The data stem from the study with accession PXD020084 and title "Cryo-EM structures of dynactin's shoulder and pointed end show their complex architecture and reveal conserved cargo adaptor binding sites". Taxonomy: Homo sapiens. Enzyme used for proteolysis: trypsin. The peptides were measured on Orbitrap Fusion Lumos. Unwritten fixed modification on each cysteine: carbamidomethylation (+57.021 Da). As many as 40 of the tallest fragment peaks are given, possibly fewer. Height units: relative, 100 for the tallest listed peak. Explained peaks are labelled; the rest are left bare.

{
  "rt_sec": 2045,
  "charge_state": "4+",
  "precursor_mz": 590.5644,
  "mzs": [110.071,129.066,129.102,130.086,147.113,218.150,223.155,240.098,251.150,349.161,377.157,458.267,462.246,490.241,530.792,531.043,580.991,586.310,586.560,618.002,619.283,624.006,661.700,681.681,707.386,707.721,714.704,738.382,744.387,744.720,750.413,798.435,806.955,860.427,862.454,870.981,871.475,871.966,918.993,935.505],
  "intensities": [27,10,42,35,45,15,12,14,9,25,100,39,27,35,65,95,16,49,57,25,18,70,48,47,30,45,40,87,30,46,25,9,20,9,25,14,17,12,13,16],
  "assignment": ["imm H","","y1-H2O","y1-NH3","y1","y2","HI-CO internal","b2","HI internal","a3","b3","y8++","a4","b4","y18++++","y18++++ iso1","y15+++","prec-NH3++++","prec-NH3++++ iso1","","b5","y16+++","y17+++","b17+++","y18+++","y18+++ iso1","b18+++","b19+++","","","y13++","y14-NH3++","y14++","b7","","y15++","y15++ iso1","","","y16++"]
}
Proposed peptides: {"(pyro)-QQHIEQLLAERDLERAEVAK": "99%"}
PTMs: cyclisation to pyroglutamate on the N-terminus | Elemental formula: C101H167N31O34 | Theoretical neutral mass: 2358.2292 Da | Error: -0.3 ppm | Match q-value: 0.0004 | Order not shown by the fragments: Q1-Q2, L8-D12, L13-E17